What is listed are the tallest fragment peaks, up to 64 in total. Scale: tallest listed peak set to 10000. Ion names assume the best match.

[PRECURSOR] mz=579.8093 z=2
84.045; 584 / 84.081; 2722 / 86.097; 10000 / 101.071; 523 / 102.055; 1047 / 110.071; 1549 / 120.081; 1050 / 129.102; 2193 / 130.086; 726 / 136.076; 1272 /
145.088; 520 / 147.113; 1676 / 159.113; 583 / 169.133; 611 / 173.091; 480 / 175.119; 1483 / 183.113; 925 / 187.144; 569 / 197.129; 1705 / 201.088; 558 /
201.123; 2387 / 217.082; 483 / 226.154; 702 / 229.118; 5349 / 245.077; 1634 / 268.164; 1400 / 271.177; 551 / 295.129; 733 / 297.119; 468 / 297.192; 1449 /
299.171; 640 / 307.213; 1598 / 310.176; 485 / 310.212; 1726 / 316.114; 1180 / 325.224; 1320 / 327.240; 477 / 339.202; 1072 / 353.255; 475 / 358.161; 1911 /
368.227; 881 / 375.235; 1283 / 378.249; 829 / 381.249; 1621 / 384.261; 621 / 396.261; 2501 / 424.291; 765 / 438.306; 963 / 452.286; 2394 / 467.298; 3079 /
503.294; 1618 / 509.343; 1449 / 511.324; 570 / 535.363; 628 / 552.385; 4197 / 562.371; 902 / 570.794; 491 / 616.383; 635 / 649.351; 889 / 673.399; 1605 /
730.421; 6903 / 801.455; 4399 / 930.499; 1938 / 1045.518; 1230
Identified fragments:
84.045 imm(E-H2O)
86.097 imm(L/I)
101.071 imm(Q)
102.055 imm(E)
173.091 int EA-CO
175.119 y1
201.088 int EA
201.123 a2
217.082 int DE-CO
229.118 b2
245.077 int DE
271.177 y2-NH3
299.171 int GLQ
316.114 int DEA
358.161 b3
375.235 y3
503.294 y4
616.383 y5
673.399 y6
730.421 y7
801.455 y8
930.499 y9
1045.518 y10
Interpretation: LDEAGGLQSLR - 0.99
Calculated monoisotopic mass: 1157.6041 Da
Mass error: -0.0 ppm
Matched intensity: 49%
Cleavages seen: 9 of 10
Taxon: Bos taurus
Order not fixed by the main ion series: S9-L10

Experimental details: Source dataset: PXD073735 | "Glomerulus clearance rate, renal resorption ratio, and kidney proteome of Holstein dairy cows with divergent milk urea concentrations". Source organism: Bos taurus. Experimental condition: strain: German Holstein; material: kidney cortex and medulla; medium: total mixed ration, 15% crude protein. Digestion was done with trypsin. The instrument used was Q Exactive HF.